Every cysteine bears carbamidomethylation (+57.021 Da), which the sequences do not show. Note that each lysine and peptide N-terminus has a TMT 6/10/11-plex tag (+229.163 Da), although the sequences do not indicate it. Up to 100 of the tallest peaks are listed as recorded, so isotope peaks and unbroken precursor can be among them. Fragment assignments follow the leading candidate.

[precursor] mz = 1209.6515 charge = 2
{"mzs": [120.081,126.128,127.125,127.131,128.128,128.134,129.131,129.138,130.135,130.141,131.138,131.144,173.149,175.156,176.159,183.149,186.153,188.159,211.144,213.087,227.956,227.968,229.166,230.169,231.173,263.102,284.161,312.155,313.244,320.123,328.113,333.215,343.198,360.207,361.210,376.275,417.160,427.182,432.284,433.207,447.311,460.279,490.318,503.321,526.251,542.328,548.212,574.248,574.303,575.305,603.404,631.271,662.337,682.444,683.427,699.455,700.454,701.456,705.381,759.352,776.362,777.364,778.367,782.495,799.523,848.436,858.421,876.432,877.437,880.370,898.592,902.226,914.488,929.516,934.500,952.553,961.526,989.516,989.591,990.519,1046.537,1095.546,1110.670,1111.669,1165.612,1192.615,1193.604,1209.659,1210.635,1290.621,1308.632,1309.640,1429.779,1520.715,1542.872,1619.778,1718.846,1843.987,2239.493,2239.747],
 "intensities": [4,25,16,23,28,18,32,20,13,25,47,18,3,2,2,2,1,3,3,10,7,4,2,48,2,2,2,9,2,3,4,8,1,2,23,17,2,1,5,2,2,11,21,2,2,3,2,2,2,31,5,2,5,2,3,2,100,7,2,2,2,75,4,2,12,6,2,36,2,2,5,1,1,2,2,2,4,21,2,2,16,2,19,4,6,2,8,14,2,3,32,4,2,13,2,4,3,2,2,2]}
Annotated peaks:
  376.275 y1 +K
  490.318 y2 +N
  603.404 y3 +L
  700.454 y4 +P
  799.523 y5 +V
  898.592 y6 +V
  1110.670 y8 +PD
  1429.779 y11 +GFD
  1542.872 y12 +L
  1843.987 y15 +SDV
  361.210 b1 +M
  460.279 b2 +V
  575.305 b3 +D
  662.337 b4 +S
  777.364 b5 +D
  876.432 b6 +V
  989.516 b7 +L
  1046.537 b8 +G
  1193.604 b9 +F
  1308.632 b10 +D
  1520.715 b12 +PD
  1619.778 b13 +V
  1718.846 b14 +V
  682.444 y4-H2O
  683.427 y4-NH3
  782.495 y5-NH3
  759.352 b5-H2O
  858.421 b6-H2O
  1290.621 b10-H2O
  333.215 a1
  432.284 a2
  848.436 a6
  961.526 a7
  1165.612 a9
  1209.659 precursor^2+
  183.149 internal PL-CO
  211.144 internal PL
  213.087 internal DP
  263.102 internal FD
  312.155 internal PDV
  320.123 internal GFD
  328.113 internal DPD
  417.160 internal VDSD
  427.182 internal DPDV
  433.207 internal LGFD
  120.081 F immonium
  230.169 cleaved tag
  126.128 reporter
  127.125 reporter
  127.131 reporter
  128.128 reporter
  128.134 reporter
  129.131 reporter
  129.138 reporter
  130.135 reporter
  130.141 reporter
  131.138 reporter
  131.144 reporter
  231.173 cleaved tag M+1
  701.456 y4 M+1
  778.367 b5 M+1
  877.437 b6 M+1
  990.519 b7 M+1
  1111.669 y8 M+1
  1309.640 b10 M+1
Peptide call: MVDSDVLGFDPDVVPLNK
ID confidence: 0.99
Modifications: only the fixed ones
Error: -1.4 ppm
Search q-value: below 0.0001

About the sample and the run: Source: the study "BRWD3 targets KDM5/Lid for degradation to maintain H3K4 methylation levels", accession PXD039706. Sample from Drosophila melanogaster. Recorded for this sample: material: embryos; time: 18-24 h after egg laying; extract: anti-HA immunoprecipitation; mixed conditions: BRWD3-HA IP and Oregon-R control IP, 3 replicates each. Peptides were generated by digestion with trypsin. Precursors were fragmented using HCD; instrument: Orbitrap Fusion.